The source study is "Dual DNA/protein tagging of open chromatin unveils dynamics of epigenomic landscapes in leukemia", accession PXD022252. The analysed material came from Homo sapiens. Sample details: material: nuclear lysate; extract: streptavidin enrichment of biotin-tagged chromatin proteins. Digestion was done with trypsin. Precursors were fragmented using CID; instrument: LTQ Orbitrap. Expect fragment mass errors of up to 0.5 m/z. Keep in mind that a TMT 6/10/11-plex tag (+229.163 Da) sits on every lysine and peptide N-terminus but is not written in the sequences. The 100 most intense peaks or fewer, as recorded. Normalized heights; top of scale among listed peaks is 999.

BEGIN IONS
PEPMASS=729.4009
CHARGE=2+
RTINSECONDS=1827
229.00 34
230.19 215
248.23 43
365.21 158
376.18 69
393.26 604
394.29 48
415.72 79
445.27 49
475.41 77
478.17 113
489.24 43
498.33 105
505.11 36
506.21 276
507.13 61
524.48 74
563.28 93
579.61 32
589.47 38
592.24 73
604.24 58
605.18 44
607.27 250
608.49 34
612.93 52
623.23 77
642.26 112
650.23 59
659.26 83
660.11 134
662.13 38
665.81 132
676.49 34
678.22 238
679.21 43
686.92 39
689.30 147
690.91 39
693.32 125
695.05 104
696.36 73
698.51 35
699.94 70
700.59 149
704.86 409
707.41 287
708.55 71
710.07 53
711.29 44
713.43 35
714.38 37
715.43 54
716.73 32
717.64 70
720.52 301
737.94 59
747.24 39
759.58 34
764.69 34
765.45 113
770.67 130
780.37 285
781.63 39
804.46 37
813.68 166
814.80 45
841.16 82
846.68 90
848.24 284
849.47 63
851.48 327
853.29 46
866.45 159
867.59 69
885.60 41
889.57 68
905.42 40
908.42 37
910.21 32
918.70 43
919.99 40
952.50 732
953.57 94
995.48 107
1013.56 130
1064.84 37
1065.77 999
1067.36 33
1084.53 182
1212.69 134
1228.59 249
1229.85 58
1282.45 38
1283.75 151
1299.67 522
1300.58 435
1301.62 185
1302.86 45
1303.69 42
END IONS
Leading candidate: YITASTFAQAR - 0.99
Molecular formula: C63[13C]4H105N16[15N]O19; Calculated mass: 1456.7877 Da; Precursor error: -0.3 ppm; Cleavages seen: 10 of 10; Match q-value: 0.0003; From protein: Ribonucleases P/MRP protein subunit POP1 (POP1, Q99575); Species: Homo sapiens; Precursor neutral mass: 1456.787 Da
Assigned peaks: 445.27 [y4+] | 592.24 [y5+ +F] | 693.32 [y6+ +T] | 780.37 [y7+ +S] | 851.48 [y8+ +A] | 952.50 [y9+ +T] | 1065.77 [y10+ +I] | 393.26 [b1+ +Y] | 506.21 [b2+ +I] | 607.27 [b3+ +T] | 678.22 [b4+ +A] | 765.45 [b5+ +S] | 866.45 [b6+ +T] | 1013.56 [b7+ +F] | 1084.53 [b8+ +A] | 1212.69 [b9+ +Q] | 1283.75 [b10+ +A] | 589.47 [b3-H2O+] | 995.48 [b7-H2O+] | 365.21 [a1+] | 478.17 [a2+] | 720.52 [precursor-H2O++] | 394.29 [b1+ M+1] | 507.13 [b2+ M+1] | 679.21 [b4+ M+1] | 867.59 [b6+ M+1] | 953.57 [y9+ M+1]